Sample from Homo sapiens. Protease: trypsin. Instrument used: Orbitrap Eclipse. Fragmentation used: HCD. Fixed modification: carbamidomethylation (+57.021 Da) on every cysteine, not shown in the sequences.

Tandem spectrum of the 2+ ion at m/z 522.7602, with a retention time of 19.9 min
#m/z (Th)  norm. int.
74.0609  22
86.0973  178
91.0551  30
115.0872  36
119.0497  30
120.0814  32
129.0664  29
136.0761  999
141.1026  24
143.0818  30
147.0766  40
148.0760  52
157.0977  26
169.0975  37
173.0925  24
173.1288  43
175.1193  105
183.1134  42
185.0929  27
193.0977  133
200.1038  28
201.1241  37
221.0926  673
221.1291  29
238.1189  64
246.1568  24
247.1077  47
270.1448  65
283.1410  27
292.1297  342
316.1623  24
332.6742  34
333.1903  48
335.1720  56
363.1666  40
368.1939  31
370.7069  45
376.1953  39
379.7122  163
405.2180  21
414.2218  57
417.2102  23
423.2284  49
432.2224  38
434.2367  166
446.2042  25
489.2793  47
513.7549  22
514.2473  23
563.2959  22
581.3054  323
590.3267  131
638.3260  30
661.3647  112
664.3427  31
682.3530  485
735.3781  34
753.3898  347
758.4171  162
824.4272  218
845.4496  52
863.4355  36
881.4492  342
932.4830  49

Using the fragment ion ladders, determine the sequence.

The precursor m/z of 522.7602 at charge 2+ translates to a neutral mass of 1043.506 Da.

Start at 19.018 (water plus a proton) and follow the y series from the C-terminus:
y1 175.1193: +156.1015 = R
y2 246.1568: +71.0375 = A
y3 333.1903: +87.0335 = S
y4 434.2367: +101.0464 = T
y5 581.3054: +147.0687 = F
y6 682.3530: +101.0476 = T
y7 753.3898: +71.0368 = A
y8 824.4272: +71.0374 = A
y9 881.4492: +57.0220 = G
Spacing between the final y ion and MH+: 163.06 = Y

b series, N-terminal residue first, counted from a proton (1.007):
b2 221.0926: +220.0853 = possibly G + Y
b3 292.1297: +71.0371 = A
b4 363.1666: +71.0369 = A

The matched sequence, YGAATFTSAR, has a theoretical mass of 1043.504 Da.

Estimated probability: 99%
Annotation: immonium Y (136.0761); b2+ (221.0926); y6+ (682.3530); y7+ (753.3898); b3+ (292.1297); y9+ (881.4492); y5+ (581.3054); y8+ (824.4272); y4+ (434.2367); a2+ (193.0977); y1+ (175.1193); a4+ (335.1720); y3+ (333.1903); b4+ (363.1666); y9-H2O++ (432.2224); y9-H2O+ (863.4355); internal AA-CO (115.0872); y6-H2O++ (332.6742); y7-H2O+ (735.3781); immonium F (120.0814); y7-H2O++ (368.1939); y6-H2O+ (664.3427); internal AA (143.0818); internal GA (129.0664); internal GAA (200.1038); b5-H2O+ (446.2042); internal AT (173.0925); y3-NH3+ (316.1623); y2+ (246.1568); prec-NH3++ (514.2473); y4-NH3+ (417.2102); immonium T (74.0609); y5-H2O+ (563.2959); prec-H2O++ (513.7549)
Further peaks fit a co-eluting peptide: LSSPATLNSR (2+), giving b2+ (201.1241); y3+ (376.1953); y4+ (489.2793); y5+ (590.3267); y6+ (661.3647); y7+ (758.4171); y8+ (845.4496); y9+ (932.4830)